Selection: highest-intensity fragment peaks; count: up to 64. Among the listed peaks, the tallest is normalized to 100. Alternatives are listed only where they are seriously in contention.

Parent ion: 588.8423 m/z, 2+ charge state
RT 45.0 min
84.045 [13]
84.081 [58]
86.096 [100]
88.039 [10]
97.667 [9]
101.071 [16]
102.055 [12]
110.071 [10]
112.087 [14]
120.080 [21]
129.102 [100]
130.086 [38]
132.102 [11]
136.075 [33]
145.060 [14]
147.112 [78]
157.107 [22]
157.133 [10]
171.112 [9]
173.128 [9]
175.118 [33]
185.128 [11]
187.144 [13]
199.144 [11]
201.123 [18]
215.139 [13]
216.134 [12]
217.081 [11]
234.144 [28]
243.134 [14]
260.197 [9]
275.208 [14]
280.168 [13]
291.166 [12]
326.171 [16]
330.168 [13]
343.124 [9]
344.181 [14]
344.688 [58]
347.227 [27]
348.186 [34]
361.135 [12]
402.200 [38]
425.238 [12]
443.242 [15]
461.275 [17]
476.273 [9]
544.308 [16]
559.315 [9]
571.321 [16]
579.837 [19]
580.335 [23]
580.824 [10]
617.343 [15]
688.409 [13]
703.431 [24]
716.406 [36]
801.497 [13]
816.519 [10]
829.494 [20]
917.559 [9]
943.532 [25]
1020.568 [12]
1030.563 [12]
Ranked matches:
- RPYTVVLGGSK (confidence 0.99)
Elemental formula: C53H89N15O15
Theoretical neutral mass: 1175.6663 Da
Share of listed intensity explained: 52%
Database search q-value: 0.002
Precursor neutral mass: 1175.670 Da
Order taken from the database: P2-V5
Annotated peaks: 147.11 y1; 234.14 y2; 291.17 y3; 348.19 y4; 461.28 y5; 1020.57 y10; 617.34 b5; 716.41 b6; 829.49 b7; 943.53 b9; 1030.56 b10; 129.10 y1-H2O; 130.09 y1-NH3; 216.13 y2-H2O; 688.41 a6; 801.50 a7; 579.84 parent-H2O++; 84.08 imm. K-NH3; 86.10 imm. L/I; 112.09 imm. R-NH3; 136.08 imm. Y; 580.34 parent-H2O++ M+1

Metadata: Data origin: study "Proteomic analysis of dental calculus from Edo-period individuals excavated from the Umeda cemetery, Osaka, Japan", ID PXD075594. Palaeoproteomic analysis of dental calculus from premodern commoners buried in an urban cemetery, used to identify dietary proteins and assess the accessibility of food items. Calculus from each individual was extracted separately, and EDTA and pellet fractions were analysed by LC-MS/MS alongside bone collagen stable isotope analysis. The digesting enzyme was trypsin. The spectra come from Q Exactive Plus, and fragmentation was by HCD.